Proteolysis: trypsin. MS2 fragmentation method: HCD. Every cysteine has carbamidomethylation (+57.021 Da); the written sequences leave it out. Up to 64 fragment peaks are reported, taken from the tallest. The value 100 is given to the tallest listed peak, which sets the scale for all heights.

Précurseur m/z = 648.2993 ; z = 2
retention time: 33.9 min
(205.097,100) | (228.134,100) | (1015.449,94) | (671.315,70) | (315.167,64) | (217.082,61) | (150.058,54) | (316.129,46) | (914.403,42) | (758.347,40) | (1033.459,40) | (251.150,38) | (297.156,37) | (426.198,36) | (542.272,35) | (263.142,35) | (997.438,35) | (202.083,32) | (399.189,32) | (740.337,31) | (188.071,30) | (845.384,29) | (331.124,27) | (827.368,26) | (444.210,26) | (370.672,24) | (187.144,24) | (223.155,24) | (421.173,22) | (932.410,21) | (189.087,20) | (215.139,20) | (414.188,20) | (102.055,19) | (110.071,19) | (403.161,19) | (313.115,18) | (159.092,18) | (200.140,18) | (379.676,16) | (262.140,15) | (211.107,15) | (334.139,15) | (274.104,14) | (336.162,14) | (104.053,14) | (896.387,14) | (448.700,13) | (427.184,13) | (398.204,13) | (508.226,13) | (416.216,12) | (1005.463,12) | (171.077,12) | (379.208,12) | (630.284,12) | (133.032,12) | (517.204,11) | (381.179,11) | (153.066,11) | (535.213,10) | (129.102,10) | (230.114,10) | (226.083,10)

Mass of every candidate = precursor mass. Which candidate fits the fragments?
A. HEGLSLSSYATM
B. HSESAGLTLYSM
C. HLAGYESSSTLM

Best fit: C

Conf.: confident
Fragment matches:
  102.055 Imm-E
  104.053 Imm-M
  110.071 Imm-H
  150.058 y1
  171.077 internal ST-H2O
  187.144 internal TL-CO
  189.087 internal ST
  215.139 internal TL
  217.082 internal ES
  223.155 a2
  251.150 b2
  263.142 y2
  336.162 b6^2+
  370.672 b7-H2O^2+
  379.208 b4
  379.676 b7^2+
  414.188 b8-H2O^2+
  421.173 internal AGYE
  508.226 b10-H2O^2+
  542.272 b5
  671.315 b6
  740.337 b7-H2O
  758.347 b7
  827.368 b8-H2O
  845.384 b8
  914.403 b9-H2O
  932.410 b9
  1005.463 a10
  1015.449 b10-H2O
  1033.459 b10